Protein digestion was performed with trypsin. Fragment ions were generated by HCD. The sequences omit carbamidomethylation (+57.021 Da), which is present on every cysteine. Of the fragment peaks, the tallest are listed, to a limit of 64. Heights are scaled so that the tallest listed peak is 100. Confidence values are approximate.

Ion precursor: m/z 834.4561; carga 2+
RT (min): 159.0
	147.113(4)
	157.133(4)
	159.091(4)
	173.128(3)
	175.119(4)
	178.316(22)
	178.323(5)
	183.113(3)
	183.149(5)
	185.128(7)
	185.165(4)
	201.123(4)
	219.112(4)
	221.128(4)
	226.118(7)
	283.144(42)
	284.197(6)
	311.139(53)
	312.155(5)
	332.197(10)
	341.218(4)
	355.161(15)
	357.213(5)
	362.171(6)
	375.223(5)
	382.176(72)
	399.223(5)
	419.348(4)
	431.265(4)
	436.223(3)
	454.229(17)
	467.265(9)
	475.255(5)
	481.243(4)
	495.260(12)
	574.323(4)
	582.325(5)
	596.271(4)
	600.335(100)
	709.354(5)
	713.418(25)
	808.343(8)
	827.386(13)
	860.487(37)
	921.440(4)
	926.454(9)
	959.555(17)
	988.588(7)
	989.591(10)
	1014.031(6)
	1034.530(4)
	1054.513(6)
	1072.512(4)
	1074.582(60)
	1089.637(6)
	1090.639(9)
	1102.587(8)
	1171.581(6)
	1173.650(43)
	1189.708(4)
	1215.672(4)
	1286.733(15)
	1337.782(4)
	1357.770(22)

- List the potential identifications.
  YFALVDVFLPQEVK
Conf.: 99%

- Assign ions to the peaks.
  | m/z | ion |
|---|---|
| 147.113 | y1 |
| 157.133 | AL-28 internal |
| 185.128 | AL internal |
| 219.112 | FA internal |
| 226.118 | PQ internal |
| 283.144 | a2 |
| 284.197 | ALV internal |
| 311.139 | b2 |
| 332.197 | FAL internal |
| 355.161 | PQE internal |
| 357.213 | y3-18 |
| 362.171 | DVF internal |
| 375.223 | y3 |
| 382.176 | b3 |
| 399.223 | ALVD internal |
| 431.265 | FALV internal |
| 454.229 | PQEV internal |
| 467.265 | a4 |
| 475.255 | DVFL internal |
| 495.260 | b4 |
| 582.325 | y5-18 |
| 600.335 | y5 |
| 709.354 | b6 |
| 713.418 | y6 |
| 860.487 | y7 |
| 959.555 | y8 |
| 1074.582 | y9 |
| 1173.650 | y10 |
| 1286.733 | y11 |
| 1357.770 | y12 |

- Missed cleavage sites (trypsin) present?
  Count: 0.

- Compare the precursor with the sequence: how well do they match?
  Computed m/z 834.4558, giving +0.4 ppm error.

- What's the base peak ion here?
  m/z: 600.335 | Ion: y5 | Description: the last 5 residues (PQEVK), charge 1+

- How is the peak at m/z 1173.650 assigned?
  m/z 1173.650 is identified as y10, representing the last 10 residues (VDVFLPQEVK), charge 1+.